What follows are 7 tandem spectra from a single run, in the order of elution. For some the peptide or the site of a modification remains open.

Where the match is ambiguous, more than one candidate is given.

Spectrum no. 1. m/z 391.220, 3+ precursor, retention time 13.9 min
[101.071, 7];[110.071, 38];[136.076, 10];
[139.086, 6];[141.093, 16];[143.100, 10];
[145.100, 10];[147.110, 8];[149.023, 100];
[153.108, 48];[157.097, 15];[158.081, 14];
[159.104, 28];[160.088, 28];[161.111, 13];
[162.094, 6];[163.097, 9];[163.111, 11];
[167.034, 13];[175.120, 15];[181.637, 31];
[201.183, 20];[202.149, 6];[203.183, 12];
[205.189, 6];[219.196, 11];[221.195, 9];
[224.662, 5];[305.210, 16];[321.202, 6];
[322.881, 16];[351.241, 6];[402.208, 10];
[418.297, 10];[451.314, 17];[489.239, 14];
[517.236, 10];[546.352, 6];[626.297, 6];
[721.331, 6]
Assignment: (itraq8)-LQQEGHR
Certainty: 0.30
Alternative assignments: (itraq8)-AAVHAQDR [0.20]; (itraq8)-IQHAQDR [0.10]
Peak labels for the leading candidate:
[101.071, 7] <imm(Q)>;[110.071, 38] <imm(H)>;[136.076, 10] <?>;
[139.086, 6] <?>;[141.093, 16] <?>;[143.100, 10] <?>;
[145.100, 10] <?>;[147.110, 8] <?>;[149.023, 100] <?>;
[153.108, 48] <?>;[157.097, 15] <?>;[158.081, 14] <?>;
[159.104, 28] <?>;[160.088, 28] <?>;[161.111, 13] <?>;
[162.094, 6] <?>;[163.097, 9] <?>;[163.111, 11] <?>;
[167.034, 13] <?>;[175.120, 15] <y1>;[181.637, 31] <?>;
[201.183, 20] <?>;[202.149, 6] <?>;[203.183, 12] <?>;
[205.189, 6] <?>;[219.196, 11] <?>;[221.195, 9] <?>;
[224.662, 5] <?>;[305.210, 16] <?>;[321.202, 6] <?>;
[322.881, 16] <?>;[351.241, 6] <?>;[402.208, 10] <?>;
[418.297, 10] <b1>;[451.314, 17] <?>;[489.239, 14] <?>;
[517.236, 10] <?>;[546.352, 6] <b2>;[626.297, 6] <y5>;
[721.331, 6] <?>

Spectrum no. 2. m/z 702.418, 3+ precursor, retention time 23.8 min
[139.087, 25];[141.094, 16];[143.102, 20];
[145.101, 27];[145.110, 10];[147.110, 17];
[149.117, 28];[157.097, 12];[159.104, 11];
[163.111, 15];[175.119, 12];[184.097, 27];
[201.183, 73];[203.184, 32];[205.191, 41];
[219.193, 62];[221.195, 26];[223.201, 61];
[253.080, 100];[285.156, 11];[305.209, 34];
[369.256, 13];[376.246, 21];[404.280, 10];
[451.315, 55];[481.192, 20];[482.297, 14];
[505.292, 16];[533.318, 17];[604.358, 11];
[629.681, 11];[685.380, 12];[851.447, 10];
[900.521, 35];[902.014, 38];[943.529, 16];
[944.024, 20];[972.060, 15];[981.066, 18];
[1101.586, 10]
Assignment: (itraq8)-AEVSSGSEIGK(itraq8)K(itraq8) selected as M+1
Certainty: 0.55
Peak labels:
[139.087, 25] <?>;[141.094, 16] <?>;[143.102, 20] <?>;
[145.101, 27] <?>;[145.110, 10] <?>;[147.110, 17] <?>;
[149.117, 28] <?>;[157.097, 12] <?>;[159.104, 11] <?>;
[163.111, 15] <?>;[175.119, 12] <?>;[184.097, 27] <?>;
[201.183, 73] <?>;[203.184, 32] <?>;[205.191, 41] <?>;
[219.193, 62] <?>;[221.195, 26] <?>;[223.201, 61] <?>;
[253.080, 100] <?>;[285.156, 11] <?>;[305.209, 34] <?>;
[369.256, 13] <?>;[376.246, 21] <b1>;[404.280, 10] <?>;
[451.315, 55] <y1>;[481.192, 20] <?>;[482.297, 14] <?>;
[505.292, 16] <b2>;[533.318, 17] <?>;[604.358, 11] <b3>;
[629.681, 11] <?>;[685.380, 12] <?>;[851.447, 10] <?>;
[900.521, 35] <?>;[902.014, 38] <?>;[943.529, 16] <?>;
[944.024, 20] <?>;[972.060, 15] <?>;[981.066, 18] <?>;
[1101.586, 10] <?>

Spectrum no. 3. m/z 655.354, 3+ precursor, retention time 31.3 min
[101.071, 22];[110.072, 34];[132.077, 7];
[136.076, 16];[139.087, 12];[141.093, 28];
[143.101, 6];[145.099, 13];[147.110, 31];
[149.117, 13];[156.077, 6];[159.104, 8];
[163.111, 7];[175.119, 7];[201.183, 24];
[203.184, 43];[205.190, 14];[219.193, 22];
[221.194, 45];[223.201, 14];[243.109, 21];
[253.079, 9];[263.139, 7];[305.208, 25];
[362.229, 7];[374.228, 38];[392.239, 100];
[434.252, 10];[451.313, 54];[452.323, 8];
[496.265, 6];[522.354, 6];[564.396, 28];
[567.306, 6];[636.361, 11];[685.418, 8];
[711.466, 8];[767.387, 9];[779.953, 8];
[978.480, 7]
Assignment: GGQYADK(itraq8)DNFLK(itraq8)
Certainty: 0.65
Peak labels:
[101.071, 22] <imm(Q)>;[110.072, 34] <?>;[132.077, 7] <?>;
[136.076, 16] <imm(Y)>;[139.087, 12] <?>;[141.093, 28] <?>;
[143.101, 6] <?>;[145.099, 13] <?>;[147.110, 31] <?>;
[149.117, 13] <?>;[156.077, 6] <?>;[159.104, 8] <?>;
[163.111, 7] <?>;[175.119, 7] <?>;[201.183, 24] <?>;
[203.184, 43] <?>;[205.190, 14] <?>;[219.193, 22] <?>;
[221.194, 45] <?>;[223.201, 14] <?>;[243.109, 21] <b3>;
[253.079, 9] <?>;[263.139, 7] <?>;[305.208, 25] <?>;
[362.229, 7] <?>;[374.228, 38] <?>;[392.239, 100] <?>;
[434.252, 10] <?>;[451.313, 54] <y1>;[452.323, 8] <?>;
[496.265, 6] <?>;[522.354, 6] <?>;[564.396, 28] <y2>;
[567.306, 6] <?>;[636.361, 11] <?>;[685.418, 8] <?>;
[711.466, 8] <y3>;[767.387, 9] <?>;[779.953, 8] <y8^2+>;
[978.480, 7] <?>

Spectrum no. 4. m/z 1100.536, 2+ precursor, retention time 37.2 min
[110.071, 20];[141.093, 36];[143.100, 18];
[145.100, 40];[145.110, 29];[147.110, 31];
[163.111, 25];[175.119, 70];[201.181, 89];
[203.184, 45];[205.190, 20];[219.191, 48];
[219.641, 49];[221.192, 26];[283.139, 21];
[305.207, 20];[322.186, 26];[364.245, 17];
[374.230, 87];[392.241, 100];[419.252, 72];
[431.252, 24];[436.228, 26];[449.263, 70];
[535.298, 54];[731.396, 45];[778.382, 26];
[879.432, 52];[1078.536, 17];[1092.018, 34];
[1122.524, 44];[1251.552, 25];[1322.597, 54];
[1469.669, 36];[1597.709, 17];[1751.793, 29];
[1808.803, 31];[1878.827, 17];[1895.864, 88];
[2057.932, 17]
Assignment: (itraq8)-SGPGQFAENETNEVNFR
Certainty: 0.99
Formula: C87[13C]7H142N27[15N]O33
Calculated monoisotopic mass: 2199.0499 Da
Protein: Elongin-C (C7M84_022329, A0A3R7NDT7)
Position in protein: 51-67
Residues the ladder does not order: P3-G4, N9-E10, N12-E13
Peak labels:
[110.071, 20] <?>;[141.093, 36] <?>;[143.100, 18] <?>;
[145.100, 40] <?>;[145.110, 29] <?>;[147.110, 31] <?>;
[163.111, 25] <?>;[175.119, 70] <y1>;[201.181, 89] <?>;
[203.184, 45] <?>;[205.190, 20] <?>;[219.191, 48] <?>;
[219.641, 49] <?>;[221.192, 26] <?>;[283.139, 21] <int(PGQ)>;
[305.207, 20] <?>;[322.186, 26] <y2>;[364.245, 17] <a1>;
[374.230, 87] <?>;[392.241, 100] <b1>;[419.252, 72] <?>;
[431.252, 24] <b2-H2O>;[436.228, 26] <y3>;[449.263, 70] <b2>;
[535.298, 54] <y4>;[731.396, 45] <b5>;[778.382, 26] <y6>;
[879.432, 52] <y7>;[1078.536, 17] <b8>;[1092.018, 34] <parent-NH3^2+>;
[1122.524, 44] <y9>;[1251.552, 25] <y10>;[1322.597, 54] <y11>;
[1469.669, 36] <y12>;[1597.709, 17] <y13>;[1751.793, 29] <y15>;
[1808.803, 31] <y16>;[1878.827, 17] <?>;[1895.864, 88] <?>;
[2057.932, 17] <?>

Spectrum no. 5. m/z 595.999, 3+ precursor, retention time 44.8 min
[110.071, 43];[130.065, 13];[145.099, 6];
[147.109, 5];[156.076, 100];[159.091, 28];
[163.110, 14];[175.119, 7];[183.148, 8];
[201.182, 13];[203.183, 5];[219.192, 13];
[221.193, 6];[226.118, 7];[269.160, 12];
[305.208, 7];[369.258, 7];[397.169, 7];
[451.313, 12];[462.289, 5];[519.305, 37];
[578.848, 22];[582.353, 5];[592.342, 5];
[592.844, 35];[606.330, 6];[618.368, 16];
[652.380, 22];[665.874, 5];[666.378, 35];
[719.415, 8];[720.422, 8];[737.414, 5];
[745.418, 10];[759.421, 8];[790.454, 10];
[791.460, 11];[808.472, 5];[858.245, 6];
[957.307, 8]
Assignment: (itraq8)-K(itraq8)GENFFWIH
Certainty: 0.99
Formula: C72[13C]14H124N20[15N]2O19
Calculated monoisotopic mass: 1784.9823 Da
Residues the ladder does not order: G2-E3
Peak labels:
[110.071, 43] <imm(H)>;[130.065, 13] <?>;[145.099, 6] <?>;
[147.109, 5] <?>;[156.076, 100] <y1>;[159.091, 28] <imm(W)>;
[163.110, 14] <?>;[175.119, 7] <?>;[183.148, 8] <?>;
[201.182, 13] <?>;[203.183, 5] <?>;[219.192, 13] <?>;
[221.193, 6] <?>;[226.118, 7] <?>;[269.160, 12] <y2>;
[305.208, 7] <?>;[369.258, 7] <b1^2+>;[397.169, 7] <?>;
[451.313, 12] <?>;[462.289, 5] <b3^2+>;[519.305, 37] <b4^2+>;
[578.848, 22] <?>;[582.353, 5] <?>;[592.342, 5] <?>;
[592.844, 35] <b5^2+>;[606.330, 6] <?>;[618.368, 16] <?>;
[652.380, 22] <?>;[665.874, 5] <?>;[666.378, 35] <b6^2+>;
[719.415, 8] <?>;[720.422, 8] <?>;[737.414, 5] <?>;
[745.418, 10] <?>;[759.421, 8] <b7^2+>;[790.454, 10] <?>;
[791.460, 11] <?>;[808.472, 5] <?>;[858.245, 6] <?>;
[957.307, 8] <?>

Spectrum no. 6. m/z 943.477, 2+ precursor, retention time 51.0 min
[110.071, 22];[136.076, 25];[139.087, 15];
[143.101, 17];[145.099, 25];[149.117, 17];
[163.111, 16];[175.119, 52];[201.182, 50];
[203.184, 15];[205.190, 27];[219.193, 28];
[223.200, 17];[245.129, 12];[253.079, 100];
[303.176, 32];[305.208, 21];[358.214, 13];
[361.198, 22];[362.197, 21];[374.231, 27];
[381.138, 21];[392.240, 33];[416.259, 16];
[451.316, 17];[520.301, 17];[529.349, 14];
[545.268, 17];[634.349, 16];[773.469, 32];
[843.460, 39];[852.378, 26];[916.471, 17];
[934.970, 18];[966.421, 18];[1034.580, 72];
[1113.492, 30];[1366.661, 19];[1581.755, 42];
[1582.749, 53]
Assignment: (itraq8)-SQGC(cam)DGGFPFLIAGR
Certainty: 0.99
Formula: C76[13C]7H128N23[15N]O24S
Calculated monoisotopic mass: 1884.9459 Da
Protein: Dipeptidyl peptidase 1 (C7M84_009096, A0A423T7S3)
Position in protein: 225-239
Residues the ladder does not order: G3-D5, P9-F10, A13-G14
Peak labels:
[110.071, 22] <?>;[136.076, 25] <?>;[139.087, 15] <?>;
[143.101, 17] <?>;[145.099, 25] <?>;[149.117, 17] <?>;
[163.111, 16] <?>;[175.119, 52] <y1>;[201.182, 50] <?>;
[203.184, 15] <?>;[205.190, 27] <?>;[219.193, 28] <?>;
[223.200, 17] <?>;[245.129, 12] <?>;[253.079, 100] <?>;
[303.176, 32] <y3>;[305.208, 21] <?>;[358.214, 13] <int(PFL)>;
[361.198, 22] <?>;[362.197, 21] <?>;[374.231, 27] <?>;
[381.138, 21] <?>;[392.240, 33] <b1>;[416.259, 16] <y4>;
[451.316, 17] <?>;[520.301, 17] <b2>;[529.349, 14] <y5>;
[545.268, 17] <?>;[634.349, 16] <?>;[773.469, 32] <y7>;
[843.460, 39] <?>;[852.378, 26] <b5>;[916.471, 17] <?>;
[934.970, 18] <parent-NH3^2+>;[966.421, 18] <b7>;[1034.580, 72] <y10>;
[1113.492, 30] <b8>;[1366.661, 19] <y13>;[1581.755, 42] <?>;
[1582.749, 53] <?>

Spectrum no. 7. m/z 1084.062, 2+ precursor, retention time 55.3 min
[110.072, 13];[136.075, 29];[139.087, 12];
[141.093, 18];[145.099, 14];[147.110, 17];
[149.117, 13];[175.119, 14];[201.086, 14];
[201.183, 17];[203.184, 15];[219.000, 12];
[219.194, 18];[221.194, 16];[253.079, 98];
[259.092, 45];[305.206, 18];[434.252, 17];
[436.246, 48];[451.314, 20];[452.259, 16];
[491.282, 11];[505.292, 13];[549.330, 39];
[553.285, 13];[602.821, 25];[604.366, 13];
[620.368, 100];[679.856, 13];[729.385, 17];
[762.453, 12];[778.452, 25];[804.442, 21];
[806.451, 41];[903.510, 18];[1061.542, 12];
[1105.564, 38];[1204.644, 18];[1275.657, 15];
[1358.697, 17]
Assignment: (itraq8)-EAGLEVSDVATVTGAAEML
Certainty: 0.90
Formula: C85[13C]7H155N22[15N]O34S
Calculated monoisotopic mass: 2166.1033 Da
Protein: Bifunctional purine biosynthesis protein ATIC (C7M84_025032, A0A423TZC9)
Position in protein: 44-62
Residues the ladder does not order: G3-E5, S7-D8, T11-L19
Peak labels:
[110.072, 13] <?>;[136.075, 29] <?>;[139.087, 12] <?>;
[141.093, 18] <?>;[145.099, 14] <?>;[147.110, 17] <?>;
[149.117, 13] <?>;[175.119, 14] <?>;[201.086, 14] <?>;
[201.183, 17] <?>;[203.184, 15] <?>;[219.000, 12] <?>;
[219.194, 18] <?>;[221.194, 16] <?>;[253.079, 98] <?>;
[259.092, 45] <?>;[305.206, 18] <?>;[434.252, 17] <b1>;
[436.246, 48] <?>;[451.314, 20] <?>;[452.259, 16] <?>;
[491.282, 11] <?>;[505.292, 13] <b2>;[549.330, 39] <?>;
[553.285, 13] <?>;[602.821, 25] <?>;[604.366, 13] <?>;
[620.368, 100] <?>;[679.856, 13] <?>;[729.385, 17] <?>;
[762.453, 12] <?>;[778.452, 25] <?>;[804.442, 21] <b5>;
[806.451, 41] <?>;[903.510, 18] <b6>;[1061.542, 12] <?>;
[1105.564, 38] <b8>;[1204.644, 18] <b9>;[1275.657, 15] <b10>;
[1358.697, 17] <b11-H2O>

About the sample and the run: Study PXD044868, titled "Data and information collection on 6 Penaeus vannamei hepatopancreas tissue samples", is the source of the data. The biological material was derived from Penaeus vannamei. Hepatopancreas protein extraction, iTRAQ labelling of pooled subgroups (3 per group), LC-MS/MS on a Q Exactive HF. Proteolysis: trypsin. Recorded on Q Exactive HF.